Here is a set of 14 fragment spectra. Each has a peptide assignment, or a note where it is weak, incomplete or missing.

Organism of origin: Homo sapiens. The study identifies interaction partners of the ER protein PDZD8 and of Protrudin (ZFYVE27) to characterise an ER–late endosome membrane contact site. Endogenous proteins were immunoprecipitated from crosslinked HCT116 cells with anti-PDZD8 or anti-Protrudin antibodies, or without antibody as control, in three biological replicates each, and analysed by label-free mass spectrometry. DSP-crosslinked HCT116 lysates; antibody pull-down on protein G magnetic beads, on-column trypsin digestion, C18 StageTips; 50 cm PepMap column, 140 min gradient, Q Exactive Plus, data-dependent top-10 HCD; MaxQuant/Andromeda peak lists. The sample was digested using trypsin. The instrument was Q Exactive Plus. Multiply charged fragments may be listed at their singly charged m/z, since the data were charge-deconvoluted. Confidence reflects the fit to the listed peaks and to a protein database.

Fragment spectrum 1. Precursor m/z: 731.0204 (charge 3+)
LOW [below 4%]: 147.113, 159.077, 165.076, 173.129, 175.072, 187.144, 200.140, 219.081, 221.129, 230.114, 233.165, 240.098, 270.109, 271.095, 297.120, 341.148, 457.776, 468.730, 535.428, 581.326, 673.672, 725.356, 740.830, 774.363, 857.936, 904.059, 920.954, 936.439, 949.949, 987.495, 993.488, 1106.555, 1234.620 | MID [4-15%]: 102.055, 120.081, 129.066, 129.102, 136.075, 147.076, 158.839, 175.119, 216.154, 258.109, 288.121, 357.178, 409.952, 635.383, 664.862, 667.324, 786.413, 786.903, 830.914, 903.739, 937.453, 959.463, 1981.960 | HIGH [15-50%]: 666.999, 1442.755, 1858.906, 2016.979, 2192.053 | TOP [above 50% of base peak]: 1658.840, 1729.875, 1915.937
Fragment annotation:
y1: 175.119
y7^2: 457.776
y11^2: 664.862
y12: 1442.755
y13^2: 786.413
y14: 1658.840
y15: 1729.875
y16: 1858.906
y17: 1915.937
y18: 2016.979
b2: 175.072
y16-18^2: 920.954
b3-18: 258.109
a2: 147.076
internal-TG: 159.077
internal-TGE-18: 270.109
internal-TGE: 288.121
imm E: 102.055
Suggested sequence: SSTGEASENGLEDIDRILER
ID confidence: 99%
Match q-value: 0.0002 | Protein match: Ribosome quality control complex subunit TCF25 (TCF25, Q9BQ70) | Protein's organism: Homo sapiens | Order not shown by the fragments: G10-D13, I14-E19

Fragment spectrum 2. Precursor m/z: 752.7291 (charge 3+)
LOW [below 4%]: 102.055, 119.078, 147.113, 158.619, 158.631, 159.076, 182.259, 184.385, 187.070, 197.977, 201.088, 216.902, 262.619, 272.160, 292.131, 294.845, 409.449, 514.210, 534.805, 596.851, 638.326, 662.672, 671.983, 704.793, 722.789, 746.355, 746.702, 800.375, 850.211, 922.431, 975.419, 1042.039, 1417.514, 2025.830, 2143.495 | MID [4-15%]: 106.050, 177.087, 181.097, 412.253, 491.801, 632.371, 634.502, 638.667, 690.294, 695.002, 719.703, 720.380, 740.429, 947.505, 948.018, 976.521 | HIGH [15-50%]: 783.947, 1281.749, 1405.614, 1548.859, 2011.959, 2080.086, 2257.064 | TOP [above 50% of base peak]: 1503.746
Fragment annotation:
y1: 106.050
y2: 177.087
y7: 690.294
y10: 975.419
b9^2: 491.801
b12: 1281.749
b14^2: 740.429
b15^2: 783.947
b18^2: 947.505
b20: 2080.086
y2-18: 159.076
b12-18^2: 632.371
b15-18: 1548.859
internal-PTEGE: 514.210
imm E: 102.055
Suggested sequence: ITRKPVTVSPTTPTSPTEGEAS
ID confidence: 90%
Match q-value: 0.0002 | Protein match: Cytoplasmic dynein 1 light intermediate chain 1 (DYNC1LI1, Q9Y6G9) | Protein's organism: Homo sapiens | Order not shown by the fragments: I1-S9, P10-T12, P13-T14, P16-E18, G19-E20

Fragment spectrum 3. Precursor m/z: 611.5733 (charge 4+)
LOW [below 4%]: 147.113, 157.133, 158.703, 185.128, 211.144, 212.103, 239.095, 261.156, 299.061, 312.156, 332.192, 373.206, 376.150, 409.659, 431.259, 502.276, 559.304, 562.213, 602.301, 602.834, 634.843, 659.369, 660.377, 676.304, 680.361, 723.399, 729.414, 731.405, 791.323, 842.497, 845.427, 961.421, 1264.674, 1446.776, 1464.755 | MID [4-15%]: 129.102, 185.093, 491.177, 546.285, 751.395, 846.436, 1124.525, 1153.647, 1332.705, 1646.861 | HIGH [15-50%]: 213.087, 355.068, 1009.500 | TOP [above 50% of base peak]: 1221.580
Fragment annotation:
y1: 147.113
y3: 373.206
y6: 729.414
y7: 842.497
y10: 1153.647
b7: 680.361
b8: 751.395
y1-18: 129.102
y11-18: 1264.674
y13-17: 1464.755
a8: 723.399
Suggested sequence: VPLPSADAPNQAEPDVLVEKPEK
ID confidence: 90%
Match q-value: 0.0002 | Protein match: PDZ domain-containing protein 8 (PDZD8, Q8NEN9) | Protein's organism: Homo sapiens | Order not shown by the fragments: V1-D7, P9-E13, P14-V16, V18-K20, P21-E22

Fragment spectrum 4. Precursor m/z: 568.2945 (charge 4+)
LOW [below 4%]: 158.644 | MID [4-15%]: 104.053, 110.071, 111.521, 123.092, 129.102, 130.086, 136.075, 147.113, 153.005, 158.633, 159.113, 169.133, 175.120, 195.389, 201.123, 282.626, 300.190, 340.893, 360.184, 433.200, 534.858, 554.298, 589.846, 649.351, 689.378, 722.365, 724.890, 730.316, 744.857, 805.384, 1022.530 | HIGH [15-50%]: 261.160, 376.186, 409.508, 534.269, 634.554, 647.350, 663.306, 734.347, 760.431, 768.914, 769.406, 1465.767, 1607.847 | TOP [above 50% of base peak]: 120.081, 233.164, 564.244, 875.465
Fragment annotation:
y1: 175.120
y3: 433.200
y4: 564.244
y4^2: 282.626
y5: 663.306
y6: 734.347
y7: 805.384
b9^2: 554.298
b13: 1465.767
b14^2: 768.914
b15: 1607.847
b13-17^2: 724.890
imm M: 104.053
imm H: 110.071
Suggested sequence: HKDLIKDWALSSAAAVMEER
ID confidence: 90%
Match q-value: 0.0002 | Protein match: Centrosomal protein of 170 kDa (CEP170, Q5SW79) | Protein's organism: Homo sapiens | Order not shown by the fragments: H1-A9, L10-A13

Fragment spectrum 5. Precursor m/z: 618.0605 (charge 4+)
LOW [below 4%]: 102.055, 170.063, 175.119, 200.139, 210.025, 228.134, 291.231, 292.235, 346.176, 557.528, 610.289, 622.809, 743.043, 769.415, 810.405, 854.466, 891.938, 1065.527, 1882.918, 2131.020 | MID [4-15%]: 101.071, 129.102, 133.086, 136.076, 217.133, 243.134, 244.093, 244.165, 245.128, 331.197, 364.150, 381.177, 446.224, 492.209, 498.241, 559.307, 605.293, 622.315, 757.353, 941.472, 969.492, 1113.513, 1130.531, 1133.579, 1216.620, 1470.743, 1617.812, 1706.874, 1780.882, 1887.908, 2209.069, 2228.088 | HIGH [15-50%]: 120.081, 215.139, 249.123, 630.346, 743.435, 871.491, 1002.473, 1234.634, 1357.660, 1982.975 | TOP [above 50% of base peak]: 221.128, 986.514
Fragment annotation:
y1: 175.119
y4: 498.241
y9: 1002.473
y10: 1130.531
y11^2: 622.315
y12: 1357.660
y13: 1470.743
y14: 1617.812
y15: 1780.882
y16^2: 941.472
y17: 1982.975
y18^2: 1065.527
y19^3: 743.043
y19^4: 557.528
b2: 243.134
y10-17: 1113.513
y19-18: 2209.069
a2: 215.139
internal-LN-28: 200.139
internal-PF-28: 217.133
internal-FT-28: 221.128
internal-LN: 228.134
internal-PF: 245.128
internal-FT: 249.123
internal-PFT: 346.176
internal-PFTTY: 610.289
internal-PFTTYF: 757.353
imm Q: 101.071
imm E: 102.055
imm F: 120.081
imm Y: 136.076
Suggested sequence: IEPFTTYFLNLQGGKFDHADR
ID confidence: 99%
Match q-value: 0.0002 | Protein match: Lipopolysaccharide-responsive and beige-like anchor protein (LRBA, P50851) | Protein's organism: Homo sapiens | Order not shown by the fragments: I1-E2, G13-D17, H18-D20

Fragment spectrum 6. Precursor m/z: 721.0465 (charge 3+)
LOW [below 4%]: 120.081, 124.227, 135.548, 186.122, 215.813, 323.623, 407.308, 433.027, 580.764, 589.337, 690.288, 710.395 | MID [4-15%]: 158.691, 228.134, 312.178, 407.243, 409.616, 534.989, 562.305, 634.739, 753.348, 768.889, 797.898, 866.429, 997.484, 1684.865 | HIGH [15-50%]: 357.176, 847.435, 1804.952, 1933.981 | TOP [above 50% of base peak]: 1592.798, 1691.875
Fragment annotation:
y10^2: 589.337
y14: 1592.798
y15: 1691.875
y16: 1804.952
y17: 1933.981
b2: 228.134
b3: 357.176
imm F: 120.081
Suggested sequence: LNEIVGNEDTVSRLEVFAR
ID confidence: 90%
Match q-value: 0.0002 | Protein match: Replication factor C subunit 2 (RFC2, P35250) | Protein's organism: Homo sapiens | Order not shown by the fragments: L1-N2, G6-D9, T10-R19

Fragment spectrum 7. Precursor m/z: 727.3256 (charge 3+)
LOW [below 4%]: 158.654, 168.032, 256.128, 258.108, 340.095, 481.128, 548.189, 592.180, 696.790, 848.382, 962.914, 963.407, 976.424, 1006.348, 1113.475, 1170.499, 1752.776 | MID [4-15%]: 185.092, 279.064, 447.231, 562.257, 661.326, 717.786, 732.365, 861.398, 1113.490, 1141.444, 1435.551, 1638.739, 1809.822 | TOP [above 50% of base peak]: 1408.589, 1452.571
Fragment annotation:
y11: 1113.490
y12: 1170.499
y18: 1638.739
y19^2: 848.382
y20: 1752.776
y21: 1809.822
y22^2: 962.914
b2: 185.092
b3: 256.128
b17-18: 1408.589
internal-AAD: 258.108
y22^2 M+1: 963.407
Suggested sequence: [+42.0106]-AAADGGGPGGASVGTEEDGGGVGHR
ID confidence: 90%
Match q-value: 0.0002 | Protein match: Structural maintenance of chromosomes flexible hinge domain-containing protein 1 (SMCHD1, A6NHR9) | Protein's organism: Homo sapiens | Order not shown by the fragments: A1-A2, P8-V13, T15-R25

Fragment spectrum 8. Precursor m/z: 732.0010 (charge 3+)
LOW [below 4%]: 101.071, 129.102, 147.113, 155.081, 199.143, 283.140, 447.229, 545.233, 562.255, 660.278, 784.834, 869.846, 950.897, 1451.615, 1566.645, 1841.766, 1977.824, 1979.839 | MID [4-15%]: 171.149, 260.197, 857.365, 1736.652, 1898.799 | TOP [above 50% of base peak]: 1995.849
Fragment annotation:
y1: 147.113
y2: 260.197
y13: 1451.615
y14: 1566.645
y15^2: 857.365
y16: 1841.766
y17: 1898.799
y18: 1995.849
b2: 199.143
y1-18: 129.102
y18-18: 1977.824
a2: 171.149
internal-PG: 155.081
internal-PGQ: 283.140
internal-PGQFD: 545.233
imm Q: 101.071
Suggested sequence: VVPGQFDDADSSDSENRDLK
ID confidence: 90%
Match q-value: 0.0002 | Protein match: Serine/threonine-protein kinase RIO1 (RIOK1, Q9BRS2) | Protein's organism: Homo sapiens | Order not shown by the fragments: D8-D18

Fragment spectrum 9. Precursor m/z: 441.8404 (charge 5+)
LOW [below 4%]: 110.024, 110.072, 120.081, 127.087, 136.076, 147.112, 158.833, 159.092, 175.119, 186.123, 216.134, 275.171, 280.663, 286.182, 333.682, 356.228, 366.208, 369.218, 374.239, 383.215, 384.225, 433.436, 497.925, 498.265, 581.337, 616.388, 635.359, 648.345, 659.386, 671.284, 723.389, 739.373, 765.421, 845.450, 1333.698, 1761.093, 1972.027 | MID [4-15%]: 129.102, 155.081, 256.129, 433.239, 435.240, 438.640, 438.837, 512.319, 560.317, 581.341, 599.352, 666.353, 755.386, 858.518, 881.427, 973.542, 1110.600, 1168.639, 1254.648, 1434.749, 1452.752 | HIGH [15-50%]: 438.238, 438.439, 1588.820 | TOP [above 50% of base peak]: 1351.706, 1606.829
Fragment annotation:
y1: 175.119
y5: 616.388
y7: 858.518
y8: 973.542
y9: 1110.600
y11: 1254.648
y12: 1351.706
y13: 1452.752
y14^2: 755.386
y15: 1606.829
b2: 216.134
b6: 599.352
y12-18: 1333.698
y13-18: 1434.749
y15-18: 1588.820
y19-18: 1972.027
b6-18: 581.341
prec-18^5: 438.238
prec-17^5: 438.439
internal-PG-28: 127.087
internal-PG: 155.081
internal-PGT: 256.129
internal-KPGT: 384.225
imm H: 110.072
prec-17^5 M+1: 438.640
prec-17^5 M+2: 438.837
Suggested sequence: SKKPGTPGTPGSHDLETALRR
ID confidence: 99%
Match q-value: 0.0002 | Protein match: Trafficking kinesin-binding protein 1 (TRAK1, Q9UPV9) | Protein's organism: Homo sapiens | Order not shown by the fragments: S1-K2, K3-T6, G11-S12, L15-E16, T17-R20

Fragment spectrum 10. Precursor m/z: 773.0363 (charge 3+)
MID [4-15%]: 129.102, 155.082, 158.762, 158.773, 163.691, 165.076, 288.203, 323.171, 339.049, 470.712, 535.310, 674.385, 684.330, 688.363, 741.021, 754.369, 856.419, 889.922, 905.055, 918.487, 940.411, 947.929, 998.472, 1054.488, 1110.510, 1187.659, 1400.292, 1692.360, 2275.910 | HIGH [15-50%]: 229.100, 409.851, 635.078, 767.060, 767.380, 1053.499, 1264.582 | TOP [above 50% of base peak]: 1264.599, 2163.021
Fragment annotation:
y16^2: 1053.499
y17: 2163.021
b2: 155.082
b17^2: 998.472
Suggested sequence: GPGC[+57.0215]GFWAAGWRVWLFFM[+15.9949]R
ID confidence: 60%

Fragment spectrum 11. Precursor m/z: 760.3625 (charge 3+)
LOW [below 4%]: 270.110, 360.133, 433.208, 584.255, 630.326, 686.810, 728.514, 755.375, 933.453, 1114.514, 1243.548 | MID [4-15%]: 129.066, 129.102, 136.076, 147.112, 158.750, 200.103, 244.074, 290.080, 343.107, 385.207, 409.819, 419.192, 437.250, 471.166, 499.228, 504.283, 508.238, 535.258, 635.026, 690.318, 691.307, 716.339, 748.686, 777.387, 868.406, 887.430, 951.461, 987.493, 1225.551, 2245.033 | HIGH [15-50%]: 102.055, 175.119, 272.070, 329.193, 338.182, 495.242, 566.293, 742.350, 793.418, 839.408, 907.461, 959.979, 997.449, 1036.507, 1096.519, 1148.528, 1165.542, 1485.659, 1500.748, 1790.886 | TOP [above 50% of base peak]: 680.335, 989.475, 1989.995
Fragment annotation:
y1: 175.119
y2: 338.182
y3: 437.250
y4: 566.293
y5: 680.335
y6: 793.418
y7: 907.461
y8: 1036.507
y9: 1165.542
y13^2: 839.408
y14: 1790.886
y15^2: 959.979
y16: 1989.995
b2: 290.080
b8^2: 508.238
b9: 1114.514
b11^2: 686.810
y9-17: 1148.528
y14-17^2: 887.430
y15-17^2: 951.461
b2-18: 272.070
b3-18: 343.107
b4-18: 471.166
b5-18: 584.255
b7-18: 868.406
b8-18: 997.449
b8-18^2: 499.228
b9-18: 1096.519
b10-18: 1225.551
a1: 102.055
internal-AQ: 200.103
internal-C[+57.0215]AQ: 360.133
imm Y: 136.076
Suggested sequence: EC[+57.0215]AQLRQEVEENLNEVYR
ID confidence: 99%
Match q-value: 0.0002 | Protein match: Integrin beta-4 (ITGB4, P16144) | Protein's organism: Homo sapiens | Order not shown by the fragments: E1-C2, R6-E8

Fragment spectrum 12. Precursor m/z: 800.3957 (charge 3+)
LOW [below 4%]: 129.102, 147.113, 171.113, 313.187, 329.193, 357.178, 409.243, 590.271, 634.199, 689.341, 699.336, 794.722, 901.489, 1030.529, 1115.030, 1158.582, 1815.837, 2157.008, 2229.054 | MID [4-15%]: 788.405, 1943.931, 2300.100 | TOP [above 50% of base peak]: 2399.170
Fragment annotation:
y1: 147.113
y15: 1815.837
y16: 1943.931
y19: 2229.054
y19^2: 1115.030
y20: 2300.100
b2: 171.113
b4: 357.178
y1-18: 129.102
y12-17^2: 689.341
prec-17^3: 794.722
prec: 2399.170
Suggested sequence: VAADVKEYERENVDTFEASVK
ID confidence: 90%
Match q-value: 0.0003 | Protein match: Serine/threonine-protein kinase PRP4 homolog (PRP4K, Q13523) | Protein's organism: Homo sapiens | Order not shown by the fragments: A3-D4, E7-V20

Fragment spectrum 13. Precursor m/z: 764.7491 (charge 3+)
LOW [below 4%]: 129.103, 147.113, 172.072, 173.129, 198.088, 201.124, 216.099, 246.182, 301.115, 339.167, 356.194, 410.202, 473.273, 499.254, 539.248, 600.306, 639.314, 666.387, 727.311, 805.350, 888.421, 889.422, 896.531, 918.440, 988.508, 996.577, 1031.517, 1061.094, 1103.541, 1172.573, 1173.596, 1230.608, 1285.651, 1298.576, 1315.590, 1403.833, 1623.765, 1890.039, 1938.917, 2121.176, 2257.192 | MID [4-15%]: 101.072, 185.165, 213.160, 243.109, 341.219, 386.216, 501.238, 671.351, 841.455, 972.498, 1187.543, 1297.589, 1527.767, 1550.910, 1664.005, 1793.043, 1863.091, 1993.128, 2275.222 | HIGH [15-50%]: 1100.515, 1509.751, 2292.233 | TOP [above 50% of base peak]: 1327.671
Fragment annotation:
y1: 147.113
y12: 1403.833
y13: 1550.910
y14: 1664.005
y15^2: 896.531
y16: 1863.091
y17^2: 996.577
y18: 2121.176
y18^2: 1061.094
b2: 172.072
b3: 301.115
y1-18: 129.103
prec: 2292.233
imm Q: 101.072
Suggested sequence: GNEEAQIFRPLKFNTTSVIK
ID confidence: 90%
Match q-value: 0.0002 | Protein match: 116 kDa U5 small nuclear ribonucleoprotein component (EFTUD2, Q15029) | Protein's organism: Homo sapiens | Order not shown by the fragments: G1-N2, R9-I19

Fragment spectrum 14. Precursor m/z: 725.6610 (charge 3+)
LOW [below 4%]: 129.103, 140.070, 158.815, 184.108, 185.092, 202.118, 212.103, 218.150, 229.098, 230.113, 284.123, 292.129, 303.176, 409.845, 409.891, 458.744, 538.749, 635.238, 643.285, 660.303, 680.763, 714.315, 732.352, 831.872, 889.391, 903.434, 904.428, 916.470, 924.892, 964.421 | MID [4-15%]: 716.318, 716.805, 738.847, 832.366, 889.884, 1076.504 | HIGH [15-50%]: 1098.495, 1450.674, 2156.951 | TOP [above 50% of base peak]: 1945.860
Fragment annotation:
y2: 218.150
y9: 916.470
y9^2: 458.744
y15^2: 738.847
y17^2: 831.872
y18^2: 889.391
y19^2: 924.892
y20: 1945.860
b2: 230.113
y1-18: 129.103
y20-18^2: 964.421
b2-18: 212.103
a2: 202.118
internal-PAD: 284.123
Suggested sequence: QTPADGEASGESEPAKGSEEAK
ID confidence: 90%
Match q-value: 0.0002 | Protein match: Solute carrier family 12 member 2 (SLC12A2, P55011) | Protein's organism: Homo sapiens | Order not shown by the fragments: Q1-T2, G6-E7, A8-E13, P14-E20, A21-K22